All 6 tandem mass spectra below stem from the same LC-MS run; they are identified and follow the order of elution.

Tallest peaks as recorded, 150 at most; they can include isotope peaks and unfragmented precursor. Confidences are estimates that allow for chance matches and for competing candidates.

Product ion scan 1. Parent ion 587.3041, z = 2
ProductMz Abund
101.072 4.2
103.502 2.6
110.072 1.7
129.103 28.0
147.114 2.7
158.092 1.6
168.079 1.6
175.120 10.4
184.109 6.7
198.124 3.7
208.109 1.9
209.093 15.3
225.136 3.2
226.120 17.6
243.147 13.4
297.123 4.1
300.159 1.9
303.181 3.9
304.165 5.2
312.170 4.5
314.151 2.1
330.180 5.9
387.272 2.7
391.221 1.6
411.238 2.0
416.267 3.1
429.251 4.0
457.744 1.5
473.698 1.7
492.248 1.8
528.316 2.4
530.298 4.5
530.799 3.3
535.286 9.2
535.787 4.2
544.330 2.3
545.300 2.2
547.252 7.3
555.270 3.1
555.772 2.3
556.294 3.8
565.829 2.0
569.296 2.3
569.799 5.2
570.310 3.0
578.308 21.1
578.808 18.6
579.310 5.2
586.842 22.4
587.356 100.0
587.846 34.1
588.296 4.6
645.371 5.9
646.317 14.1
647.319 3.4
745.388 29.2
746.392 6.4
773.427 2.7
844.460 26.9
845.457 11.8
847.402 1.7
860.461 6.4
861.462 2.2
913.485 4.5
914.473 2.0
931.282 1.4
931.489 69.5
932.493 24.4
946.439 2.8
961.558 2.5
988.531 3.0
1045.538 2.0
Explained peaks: 101.072 (a1); 158.092 (a2); 168.079 (b2-H2O); 175.120 (y1); 297.123 (b3-NH3); 303.181 (y2); 314.151 (b3); 416.267 (y3); 544.330 (y4); 578.308 (parent-H2O++); 578.808 (parent-H2O++ 13C); 579.310 (parent-H2O++ 13C2); 645.371 (y5); 773.427 (y6); 860.461 (y7); 861.462 (y7 13C); 988.531 (y8); 1045.538 (y9)
Peptide candidates:
  QGQSQTQLQR, very high, 99%
Elemental formula: C46H80N18O18 | Precursor error: +3.3 ppm | Bond coverage: 9 of 9 | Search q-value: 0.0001 | Protein: DUF2877 domain-containing protein (DEACI_1598, A0A8S0Y2L1)
Further peaks fit a co-eluting peptide: NKSVVVNEER, charge 2, m/z 587.32; its peaks: 243.147 (b2); 304.165 (y2); 330.180 (b3); 429.251 (b4); 528.316 (b5); 547.252 (y4); 646.317 (y5); 745.388 (y6); 844.460 (y7); 931.489 (y8)

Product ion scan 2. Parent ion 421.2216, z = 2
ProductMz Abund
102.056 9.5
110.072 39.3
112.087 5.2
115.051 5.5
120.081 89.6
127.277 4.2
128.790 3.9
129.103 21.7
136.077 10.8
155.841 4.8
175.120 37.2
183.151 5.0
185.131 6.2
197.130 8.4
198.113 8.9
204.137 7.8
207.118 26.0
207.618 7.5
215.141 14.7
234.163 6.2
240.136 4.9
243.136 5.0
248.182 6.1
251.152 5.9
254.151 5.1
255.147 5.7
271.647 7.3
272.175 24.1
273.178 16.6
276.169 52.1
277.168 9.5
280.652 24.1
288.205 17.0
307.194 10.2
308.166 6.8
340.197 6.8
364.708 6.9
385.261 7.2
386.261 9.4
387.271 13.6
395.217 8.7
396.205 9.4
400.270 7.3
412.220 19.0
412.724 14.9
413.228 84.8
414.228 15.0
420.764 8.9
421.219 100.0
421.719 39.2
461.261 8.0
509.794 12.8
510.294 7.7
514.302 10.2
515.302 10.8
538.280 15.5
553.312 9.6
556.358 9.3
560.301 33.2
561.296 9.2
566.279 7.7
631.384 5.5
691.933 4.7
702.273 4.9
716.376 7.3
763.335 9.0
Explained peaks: 110.072 (immonium H); 112.087 (immonium R-NH3); 120.081 (immonium F); 175.120 (y1); 254.151 (a3); 271.647 (y4-H2O++); 276.169 (y2); 280.652 (y4++); 395.217 (y3-H2O); 396.205 (y3-NH3); 412.220 (parent-H2O++); 412.724 (parent-H2O++ 13C); 413.228 (y3); 414.228 (y3 13C); 421.219 (parent++); 421.719 (parent++ 13C); 538.280 (a5); 560.301 (y4); 566.279 (b5)
Peptide candidates:
  [-17.0265]-QGLFHTR, high, 95%
Elemental formula: C38H56N12O10 | Precursor error: +5.2 ppm | Bond coverage: 4 of 6 | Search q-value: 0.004 | Protein: Succinate--CoA ligase [ADP-forming] subunit alpha (sucD, A0A8S0VX09)

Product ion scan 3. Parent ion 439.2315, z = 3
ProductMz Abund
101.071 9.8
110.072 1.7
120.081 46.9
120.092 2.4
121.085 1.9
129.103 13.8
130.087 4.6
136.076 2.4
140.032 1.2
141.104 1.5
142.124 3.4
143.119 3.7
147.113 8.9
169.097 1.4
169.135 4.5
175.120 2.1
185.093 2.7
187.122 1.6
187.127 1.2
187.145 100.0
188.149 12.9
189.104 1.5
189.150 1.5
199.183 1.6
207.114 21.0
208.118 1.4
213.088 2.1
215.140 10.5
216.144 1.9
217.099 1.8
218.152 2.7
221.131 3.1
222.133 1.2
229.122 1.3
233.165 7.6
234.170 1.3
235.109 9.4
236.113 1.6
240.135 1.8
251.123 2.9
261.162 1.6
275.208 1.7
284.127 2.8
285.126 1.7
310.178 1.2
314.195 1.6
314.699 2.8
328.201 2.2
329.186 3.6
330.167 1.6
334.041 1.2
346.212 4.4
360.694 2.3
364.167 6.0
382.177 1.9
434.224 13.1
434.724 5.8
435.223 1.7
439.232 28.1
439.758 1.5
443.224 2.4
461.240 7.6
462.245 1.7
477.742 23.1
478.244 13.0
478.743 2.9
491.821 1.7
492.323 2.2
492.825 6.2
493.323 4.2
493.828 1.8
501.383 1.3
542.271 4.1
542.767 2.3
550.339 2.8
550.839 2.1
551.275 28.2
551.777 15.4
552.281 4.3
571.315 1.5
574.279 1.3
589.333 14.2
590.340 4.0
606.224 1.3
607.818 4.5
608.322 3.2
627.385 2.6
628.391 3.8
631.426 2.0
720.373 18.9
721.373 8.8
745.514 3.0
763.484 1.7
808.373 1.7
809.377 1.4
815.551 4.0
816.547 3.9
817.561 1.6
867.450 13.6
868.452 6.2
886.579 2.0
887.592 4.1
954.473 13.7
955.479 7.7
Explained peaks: 101.071 (immonium Q); 120.081 (immonium F); 121.085 (immonium F 13C); 129.103 (y1-H2O); 130.087 (y1-NH3); 147.113 (y1); 187.145 (a2); 188.149 (a2 13C); 189.150 (a2 13C2); 207.114 (int FS-CO); 208.118 (int FS-CO 13C); 215.140 (b2); 216.144 (b2 13C); 217.099 (int FS-H2O); 218.152 (y2); 233.165 (int LF-CO); 234.170 (int LF-CO 13C); 235.109 (int FS); 236.113 (int FS 13C); 261.162 (int LF); 328.201 (y3-H2O); 329.186 (y3-NH3); 346.212 (y3); 360.694 (y6++); 364.167 (int FSF-H2O); 382.177 (int FSF); 434.224 (y7++); 434.724 (y7++ 13C); 435.223 (y7++ 13C2); 439.232 (parent+++); 443.224 (y4-H2O); 461.240 (y4); 462.245 (y4 13C); 477.742 (y8++); 478.244 (y8++ 13C); 478.743 (y8++ 13C2); 542.271 (y9-H2O++); 551.275 (y9++); 551.777 (y9++ 13C); 552.281 (y9++ 13C2); 571.315 (y5-H2O); 589.333 (y5); 590.340 (y5 13C); 607.818 (y10++); 608.322 (y10++ 13C); 720.373 (y6); 721.373 (y6 13C); 867.450 (y7); 868.452 (y7 13C); 954.473 (y8); 955.479 (y8 13C)
Peptide candidates:
  TLFSFMKDQAK, very high, 99%
Elemental formula: C60H94N14O17S | Precursor error: +6.4 ppm | Bond coverage: 10 of 10 | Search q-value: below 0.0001 | Protein: BREX system P-loop protein BrxC (DEACI_0022, A0A8S0WR72)

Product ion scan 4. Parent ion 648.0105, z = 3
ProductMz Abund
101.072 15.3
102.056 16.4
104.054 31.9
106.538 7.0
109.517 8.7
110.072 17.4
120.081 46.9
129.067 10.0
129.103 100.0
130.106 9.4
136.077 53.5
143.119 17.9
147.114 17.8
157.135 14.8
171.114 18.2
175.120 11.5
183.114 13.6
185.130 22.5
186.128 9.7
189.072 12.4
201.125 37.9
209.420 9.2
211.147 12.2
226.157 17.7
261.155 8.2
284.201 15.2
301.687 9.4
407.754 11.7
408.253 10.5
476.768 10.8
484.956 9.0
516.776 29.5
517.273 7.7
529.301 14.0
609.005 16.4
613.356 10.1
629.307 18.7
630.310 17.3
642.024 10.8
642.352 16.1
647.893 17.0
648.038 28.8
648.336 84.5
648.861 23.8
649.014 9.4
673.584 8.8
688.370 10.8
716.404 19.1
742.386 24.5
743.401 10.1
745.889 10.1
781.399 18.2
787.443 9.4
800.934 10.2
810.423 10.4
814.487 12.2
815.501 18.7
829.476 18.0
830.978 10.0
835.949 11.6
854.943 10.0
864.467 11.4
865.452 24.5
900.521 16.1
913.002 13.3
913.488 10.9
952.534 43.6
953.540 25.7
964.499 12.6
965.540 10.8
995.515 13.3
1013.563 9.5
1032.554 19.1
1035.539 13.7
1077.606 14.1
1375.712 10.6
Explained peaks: 101.072 (immonium Q); 102.056 (immonium E); 136.077 (immonium Y); 157.135 (a2); 175.120 (y1); 185.130 (b2); 284.201 (b3); 476.768 (y7++); 629.307 (y4); 742.386 (y5); 952.534 (y7); 953.540 (y7 13C)
Peptide candidates:
  LAVYNAQTEPLIQYYR, high, 90%
Elemental formula: C90H136N22O26 | Precursor error: +5.2 ppm | Bond coverage: 6 of 15 | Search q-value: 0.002 | Protein: Adenylate kinase (adk, A0A8S0WEI5)

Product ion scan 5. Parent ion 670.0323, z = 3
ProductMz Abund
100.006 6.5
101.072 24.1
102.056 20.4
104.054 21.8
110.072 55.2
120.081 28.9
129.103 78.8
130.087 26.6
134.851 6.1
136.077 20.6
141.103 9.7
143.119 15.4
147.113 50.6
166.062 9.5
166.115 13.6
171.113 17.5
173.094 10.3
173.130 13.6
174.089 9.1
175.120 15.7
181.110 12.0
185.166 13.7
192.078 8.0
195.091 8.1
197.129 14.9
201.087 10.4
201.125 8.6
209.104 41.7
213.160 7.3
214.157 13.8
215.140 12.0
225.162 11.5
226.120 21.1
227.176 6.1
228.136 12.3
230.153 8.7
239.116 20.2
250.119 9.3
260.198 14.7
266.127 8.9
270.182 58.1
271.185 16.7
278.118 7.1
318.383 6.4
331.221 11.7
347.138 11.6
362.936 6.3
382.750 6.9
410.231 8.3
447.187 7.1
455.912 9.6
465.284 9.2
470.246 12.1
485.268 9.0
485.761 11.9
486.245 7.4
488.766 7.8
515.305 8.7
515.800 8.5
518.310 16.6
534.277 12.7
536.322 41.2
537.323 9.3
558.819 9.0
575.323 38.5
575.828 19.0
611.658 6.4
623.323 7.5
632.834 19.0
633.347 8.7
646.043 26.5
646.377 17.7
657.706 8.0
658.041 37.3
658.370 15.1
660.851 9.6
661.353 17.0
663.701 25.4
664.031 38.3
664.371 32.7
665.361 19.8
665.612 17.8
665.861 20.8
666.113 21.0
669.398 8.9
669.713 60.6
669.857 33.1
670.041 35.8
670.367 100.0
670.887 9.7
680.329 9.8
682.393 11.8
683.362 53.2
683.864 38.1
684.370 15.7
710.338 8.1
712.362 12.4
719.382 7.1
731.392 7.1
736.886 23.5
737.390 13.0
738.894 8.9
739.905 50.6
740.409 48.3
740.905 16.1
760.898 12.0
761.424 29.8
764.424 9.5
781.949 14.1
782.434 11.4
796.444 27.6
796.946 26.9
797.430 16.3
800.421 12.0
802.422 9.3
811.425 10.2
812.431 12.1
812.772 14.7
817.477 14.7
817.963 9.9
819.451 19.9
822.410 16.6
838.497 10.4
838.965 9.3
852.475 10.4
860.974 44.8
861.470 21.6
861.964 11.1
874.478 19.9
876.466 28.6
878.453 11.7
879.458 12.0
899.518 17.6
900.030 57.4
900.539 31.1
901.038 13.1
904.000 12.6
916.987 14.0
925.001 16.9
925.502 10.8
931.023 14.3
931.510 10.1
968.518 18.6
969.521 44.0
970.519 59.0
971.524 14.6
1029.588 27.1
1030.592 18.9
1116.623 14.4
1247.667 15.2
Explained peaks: 101.072 (immonium Q); 104.054 (immonium M); 110.072 (immonium H); 120.081 (immonium F); 129.103 (y1-H2O); 130.087 (y1-NH3); 147.113 (y1); 239.116 (b2); 260.198 (y2); 347.138 (int QMS); 410.231 (y6++); 465.284 (b4); 515.305 (y8++); 518.310 (b5-H2O); 536.322 (b5); 537.323 (b5 13C); 558.819 (y9++); 664.031 (parent-H2O+++); 664.371 (parent-H2O+++ 13C); 665.361 (y5-NH3); 682.393 (y5); 736.886 (y12++); 737.390 (y12++ 13C); 761.424 (b7); 802.422 (y6-NH3); 819.451 (y6); 874.478 (b8-H2O); 931.510 (b16++); 1029.588 (y8); 1030.592 (y8 13C); 1116.623 (y9); 1247.667 (y10)
Peptide candidates:
  HTILAPQMSPIHFQFLK, high, 90%
Elemental formula: C95H146N24O22S | Precursor error: -0.7 ppm | Bond coverage: 10 of 16 | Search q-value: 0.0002 | Protein: CoA-substrate-specific enzyme activase domain protein (DEACI_2070, A0A8S0WNM3)

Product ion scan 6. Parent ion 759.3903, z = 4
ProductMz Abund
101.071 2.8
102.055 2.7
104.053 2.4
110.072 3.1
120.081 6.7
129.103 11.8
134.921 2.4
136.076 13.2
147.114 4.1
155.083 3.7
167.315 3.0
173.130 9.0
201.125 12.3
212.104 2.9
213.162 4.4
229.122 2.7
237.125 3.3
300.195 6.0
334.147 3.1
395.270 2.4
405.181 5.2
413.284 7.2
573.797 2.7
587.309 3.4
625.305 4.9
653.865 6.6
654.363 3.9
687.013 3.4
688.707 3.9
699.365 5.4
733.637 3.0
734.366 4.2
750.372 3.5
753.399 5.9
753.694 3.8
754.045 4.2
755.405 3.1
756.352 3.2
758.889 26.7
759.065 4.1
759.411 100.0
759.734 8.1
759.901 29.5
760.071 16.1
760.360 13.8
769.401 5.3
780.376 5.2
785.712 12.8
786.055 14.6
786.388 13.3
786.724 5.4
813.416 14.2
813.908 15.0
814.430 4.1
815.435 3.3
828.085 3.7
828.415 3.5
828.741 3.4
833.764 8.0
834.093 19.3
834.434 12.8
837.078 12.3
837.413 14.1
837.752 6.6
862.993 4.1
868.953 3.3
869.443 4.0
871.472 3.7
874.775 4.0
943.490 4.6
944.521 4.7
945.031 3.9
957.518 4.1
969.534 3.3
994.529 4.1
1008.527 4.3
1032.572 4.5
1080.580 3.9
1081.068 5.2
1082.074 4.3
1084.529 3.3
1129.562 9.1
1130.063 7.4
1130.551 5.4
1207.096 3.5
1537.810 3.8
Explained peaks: 101.071 (immonium Q); 102.055 (immonium E); 104.053 (immonium M); 110.072 (immonium H); 120.081 (immonium F); 129.103 (y1-H2O); 147.114 (y1); 173.130 (a2); 201.125 (b2); 300.195 (b3); 395.270 (b4-H2O); 413.284 (b4); 625.305 (int PGPPFE); 699.365 (y11++); 785.712 (y19+++); 813.416 (y13++); 837.078 (y21+++); 837.413 (y21+++ 13C); 837.752 (y21+++ 13C2); 874.775 (y22+++); 1129.562 (y18++); 1130.063 (y18++ 13C)
Peptide candidates:
  TVVILPGPPFEMQPMFENHVRPELEK, high, 90%
Elemental formula: C139H216N34O38S2 | Precursor error: -4.5 ppm | Bond coverage: 9 of 25 | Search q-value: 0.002 | Protein: Putative competence-damage inducible protein (cinA, A0A8S0XCI5)

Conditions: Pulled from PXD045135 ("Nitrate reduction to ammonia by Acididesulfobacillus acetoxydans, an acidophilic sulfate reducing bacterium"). organism=Acididesulfobacillus acetoxydans. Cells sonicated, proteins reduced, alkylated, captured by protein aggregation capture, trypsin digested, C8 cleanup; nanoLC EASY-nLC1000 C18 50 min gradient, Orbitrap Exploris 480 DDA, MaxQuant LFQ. The sample: strain: DSM 29876; material: cells; medium: anoxic basal medium with glycerol and yeast extract; time: mid-exponential phase; treatment: nitrate as electron acceptor (20 mM nitrate). Protein cleavage by trypsin. Instrument: Orbitrap Exploris 480, HCD.